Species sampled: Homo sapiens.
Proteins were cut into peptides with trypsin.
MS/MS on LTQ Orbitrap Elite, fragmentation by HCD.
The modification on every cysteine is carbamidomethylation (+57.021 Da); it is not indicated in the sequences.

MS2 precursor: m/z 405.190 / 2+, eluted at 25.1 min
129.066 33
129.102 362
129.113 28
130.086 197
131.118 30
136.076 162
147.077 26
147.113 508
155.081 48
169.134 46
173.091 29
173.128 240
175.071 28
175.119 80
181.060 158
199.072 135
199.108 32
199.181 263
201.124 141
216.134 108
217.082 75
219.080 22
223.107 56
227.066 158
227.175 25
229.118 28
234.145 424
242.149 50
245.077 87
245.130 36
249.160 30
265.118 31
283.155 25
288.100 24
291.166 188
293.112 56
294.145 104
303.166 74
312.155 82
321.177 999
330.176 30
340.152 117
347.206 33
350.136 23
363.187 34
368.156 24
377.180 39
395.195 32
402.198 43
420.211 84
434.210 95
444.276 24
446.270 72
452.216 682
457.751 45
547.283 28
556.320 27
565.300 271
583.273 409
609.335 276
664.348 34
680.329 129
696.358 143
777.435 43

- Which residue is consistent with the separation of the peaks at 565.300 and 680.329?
  Spacing 115.029 -> aspartate (D), residue mass 115.027.

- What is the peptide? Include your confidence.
  EDLMSSK
Conf.: 0.99

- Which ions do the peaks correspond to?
  321.177  y3
452.216  y4
147.113  y1
234.145  y2
129.102  y1-18
565.300  y5
130.086  y1-17
227.066  b2-18
201.124  internal DL-28
680.329  y6
340.152  b3-18
216.134  y2-18
434.210  y4-18
245.077  b2
217.082  a2
303.166  y3-18
245.130  internal LM
175.071  internal SS
229.118  internal DL
147.077  internal SS-28
283.155  y5^2
219.080  internal MS

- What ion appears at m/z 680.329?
  The ion y6 accounts for m/z 680.329: the last 6 residues (DLMSSK), charge 1+.